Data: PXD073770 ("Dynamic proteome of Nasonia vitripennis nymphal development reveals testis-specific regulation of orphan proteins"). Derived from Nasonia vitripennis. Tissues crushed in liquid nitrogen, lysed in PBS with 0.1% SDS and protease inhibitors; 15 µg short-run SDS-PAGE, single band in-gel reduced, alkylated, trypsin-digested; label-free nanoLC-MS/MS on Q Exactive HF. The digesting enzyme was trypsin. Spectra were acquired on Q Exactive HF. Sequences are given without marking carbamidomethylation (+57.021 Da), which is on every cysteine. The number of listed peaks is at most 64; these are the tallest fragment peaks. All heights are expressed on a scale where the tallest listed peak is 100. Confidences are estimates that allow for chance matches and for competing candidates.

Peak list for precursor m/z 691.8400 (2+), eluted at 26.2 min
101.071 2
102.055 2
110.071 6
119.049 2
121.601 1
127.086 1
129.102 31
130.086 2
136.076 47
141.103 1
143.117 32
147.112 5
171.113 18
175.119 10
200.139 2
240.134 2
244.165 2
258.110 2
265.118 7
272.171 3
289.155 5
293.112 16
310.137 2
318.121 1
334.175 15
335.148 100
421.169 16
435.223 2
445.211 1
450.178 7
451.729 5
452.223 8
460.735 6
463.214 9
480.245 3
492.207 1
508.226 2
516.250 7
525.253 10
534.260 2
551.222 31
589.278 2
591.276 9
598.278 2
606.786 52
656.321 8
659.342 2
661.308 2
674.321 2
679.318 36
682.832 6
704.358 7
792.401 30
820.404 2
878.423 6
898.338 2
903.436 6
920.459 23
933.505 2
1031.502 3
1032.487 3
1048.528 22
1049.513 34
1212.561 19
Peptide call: AVYEQLKTDCR 0.99
Formula: C58H95N17O20S | Precursor error: -0.4 ppm | Matched intensity: 87% | Species: Nasonia vitripennis | Measured neutral mass: 1381.665 Da | Stretches of unproven order: none
Ion assignments: 335.148 y2; 606.786 y9^2; 136.076 imm. Y; 679.318 y5; 1049.513 y8; 143.117 a2; 551.222 y4; 792.401 y6; 920.459 y7; 1048.528 b9; 1212.561 y9; 171.113 b2; 293.112 int. YE; 421.169 int. YEQ; 334.175 b3; 175.119 y1; 525.253 y8^2; 463.214 b4; 591.276 b5; 452.223 y7-NH3^2; 656.321 y10^2; 265.118 int. YE-CO; 450.178 y3; 704.358 b6; 516.250 b9-NH3^2; 682.832 parent-H2O^2; 460.735 y7^2; 903.436 y7-NH3; 451.729 y7-H2O^2; 1031.502 b9-NH3; 1032.487 y8-NH3; 258.110 int. EQ; 101.071 imm. Q; 598.278 y9-NH3^2; 661.308 y5-H2O; 933.505 b8; 435.223 a4; 102.055 imm. E; 445.211 b4-H2O; 318.121 y2-NH3